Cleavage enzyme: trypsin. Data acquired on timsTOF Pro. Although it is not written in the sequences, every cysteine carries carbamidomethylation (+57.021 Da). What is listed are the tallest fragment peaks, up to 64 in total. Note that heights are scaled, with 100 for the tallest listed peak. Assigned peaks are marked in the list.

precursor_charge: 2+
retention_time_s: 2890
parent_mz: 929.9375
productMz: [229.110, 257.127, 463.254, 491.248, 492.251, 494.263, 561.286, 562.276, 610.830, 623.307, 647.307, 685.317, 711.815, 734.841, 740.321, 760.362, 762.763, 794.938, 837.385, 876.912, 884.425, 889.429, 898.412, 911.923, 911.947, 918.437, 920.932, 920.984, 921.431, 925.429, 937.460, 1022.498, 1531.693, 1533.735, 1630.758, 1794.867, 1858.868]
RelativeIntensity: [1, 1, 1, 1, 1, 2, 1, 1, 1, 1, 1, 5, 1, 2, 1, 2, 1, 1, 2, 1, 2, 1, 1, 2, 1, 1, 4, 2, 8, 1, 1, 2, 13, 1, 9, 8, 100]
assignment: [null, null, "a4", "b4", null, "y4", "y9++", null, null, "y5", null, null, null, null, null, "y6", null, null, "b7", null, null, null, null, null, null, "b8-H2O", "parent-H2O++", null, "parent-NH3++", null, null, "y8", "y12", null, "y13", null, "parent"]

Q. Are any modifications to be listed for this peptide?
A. Yes. To report: oxidation on M13.

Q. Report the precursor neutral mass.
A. (m/z − 1.00728) × 2 = 1857.860 Da.

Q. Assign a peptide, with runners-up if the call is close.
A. EVVYSCVVYHESM(+15.99)IK - 99%

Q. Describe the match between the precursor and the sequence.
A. m/z calculated: 929.9393. Resulting error: -2.0 ppm.

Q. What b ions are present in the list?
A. b4 and b7.

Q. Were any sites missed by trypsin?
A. No missed cleavages.

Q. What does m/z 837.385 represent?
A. mz=837.385; ion=b7; description=the first 7 residues (EVVYSCV), charge 1+